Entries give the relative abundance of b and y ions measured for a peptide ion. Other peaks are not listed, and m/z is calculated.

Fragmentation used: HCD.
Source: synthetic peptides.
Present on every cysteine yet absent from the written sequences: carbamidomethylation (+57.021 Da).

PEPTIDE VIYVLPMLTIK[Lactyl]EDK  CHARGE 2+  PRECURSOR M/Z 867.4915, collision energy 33
147.113 [0.07] = y1+
213.160 [0.40] = b2+
262.140 [0.03] = y2+
376.223 [0.80] = b3+
475.292 [0.18] = b4+
573.807 [0.05] = y9++
591.298 [0.24] = y4+
704.383 [0.08] = y5+
805.430 [0.14] = y6+
918.514 [0.12] = y7+
1049.555 [0.06] = y8+
1146.608 [1.00] = y9+
1259.692 [0.22] = y10+
1358.760 [0.06] = y11+
1521.823 [0.08] = y12+

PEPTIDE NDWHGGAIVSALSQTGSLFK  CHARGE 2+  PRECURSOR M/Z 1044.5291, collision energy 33
147.113 [0.87] = y1+
294.181 [0.72] = y2+
416.156 [0.58] = b3+
551.319 [0.38] = y5+
553.215 [0.67] = b4+
610.237 [0.25] = b5+
652.366 [0.74] = y6+
667.258 [0.35] = b6+
738.295 [0.88] = b7+
780.425 [0.23] = y7+
836.954 [0.53] = y17++
851.379 [0.63] = b8+
867.457 [0.69] = y8+
950.448 [0.51] = b9+
980.541 [0.24] = y9+
1108.517 [0.32] = b11+
1138.610 [0.63] = y11+
1237.679 [0.41] = y12+
1436.692 [0.27] = b14+
1535.843 [1.00] = y16+

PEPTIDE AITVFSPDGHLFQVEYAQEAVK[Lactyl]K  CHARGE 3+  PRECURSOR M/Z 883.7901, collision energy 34
147.113 [0.14] = y1+
185.128 [0.69] = b2+
286.176 [0.61] = b3+
347.229 [1.00] = y2+
385.245 [0.09] = b4+
446.297 [0.29] = y3+
517.334 [0.28] = y4+
532.313 [0.02] = b5+
619.345 [0.02] = b6+
646.377 [0.21] = y5+
774.436 [0.17] = y6+
845.473 [0.31] = y7+
881.462 [0.03] = y14++
909.973 [0.05] = y15++
1008.536 [0.29] = y8+
1016.013 [0.15] = y17++
1025.505 [0.05] = b10+
1059.529 [0.14] = y18++
1102.537 [0.03] = b20++
1133.063 [0.14] = y19++
1137.579 [0.32] = y9+
1138.589 [0.20] = b11+
1182.597 [0.04] = y20++
1233.121 [0.05] = y21++
1236.647 [0.21] = y10+
1285.658 [0.03] = b12+
1364.706 [0.13] = y11+
1413.716 [0.04] = b13+
1511.774 [0.27] = y12+
1512.785 [0.24] = b14+
1624.858 [0.10] = y13+

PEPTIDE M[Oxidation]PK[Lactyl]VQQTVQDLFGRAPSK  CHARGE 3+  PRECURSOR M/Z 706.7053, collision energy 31
147.113 [0.85] = y1+
223.109 [0.42] = b3++
234.145 [0.11] = y2+
245.095 [0.46] = b2+
308.182 [0.05] = y6++
400.702 [0.28] = b6++
402.235 [0.11] = y4+
438.259 [0.44] = y8++
445.212 [0.15] = b3+
451.226 [0.34] = b7++
495.772 [0.20] = y9++
500.760 [0.05] = b8++
544.280 [0.33] = b4+
558.336 [0.10] = y5+
559.801 [0.04] = y10++
564.790 [0.21] = b9++
609.336 [0.51] = y11++
615.357 [0.77] = y6+
659.859 [0.24] = y12++
672.339 [0.19] = b5+
723.889 [0.03] = y13++
762.426 [1.00] = y7+
787.918 [0.09] = y14++
800.397 [0.27] = b6+
837.452 [0.41] = y15++
858.941 [0.06] = b14++
875.510 [0.37] = y8+
894.459 [0.14] = b15++
937.510 [0.17] = y16++
986.037 [0.15] = y17++
990.537 [0.26] = y9+
1118.595 [0.42] = y10+
1217.664 [0.01] = y11+
1243.599 [0.07] = b10+
1318.711 [0.29] = y12+

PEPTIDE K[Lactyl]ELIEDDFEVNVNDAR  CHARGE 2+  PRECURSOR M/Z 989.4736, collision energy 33
175.119 [0.18] = y1+
246.156 [0.45] = y2+
330.166 [0.80] = b2+
361.183 [0.07] = y3+
443.250 [1.00] = b3+
475.226 [0.14] = y4+
574.294 [0.11] = y5+
688.337 [0.31] = y6+
787.406 [0.20] = y7+
916.448 [0.24] = y8+
1063.517 [0.32] = y9+
1178.544 [0.29] = y10+
1293.571 [0.41] = y11+
1422.613 [0.75] = y12+
1535.697 [0.37] = y13+
1648.781 [0.19] = y14+

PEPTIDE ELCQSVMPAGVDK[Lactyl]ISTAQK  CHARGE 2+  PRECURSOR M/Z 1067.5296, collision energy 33
147.113 [0.09] = y1+
243.134 [0.05] = b2+
346.208 [0.05] = y3+
447.256 [0.06] = y4+
534.288 [0.32] = y5+
647.372 [0.11] = y6+
847.488 [0.15] = y7+
962.515 [0.13] = y8+
1118.605 [0.22] = y10+
1189.642 [0.07] = y11+
1286.695 [1.00] = y12+
1417.736 [0.40] = y13+
1487.687 [0.05] = b13+
1603.836 [0.10] = y15+

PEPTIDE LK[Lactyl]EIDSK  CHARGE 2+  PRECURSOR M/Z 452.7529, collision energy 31
147.113 [0.43] = y1+
234.145 [1.00] = y2+
296.153 [0.02] = y5++
314.207 [0.58] = b2+
349.172 [0.27] = y3+
443.250 [0.41] = b3+
462.256 [0.22] = y4+
556.334 [0.03] = b4+
591.298 [0.71] = y5+
671.361 [0.08] = b5+
791.415 [0.64] = y6+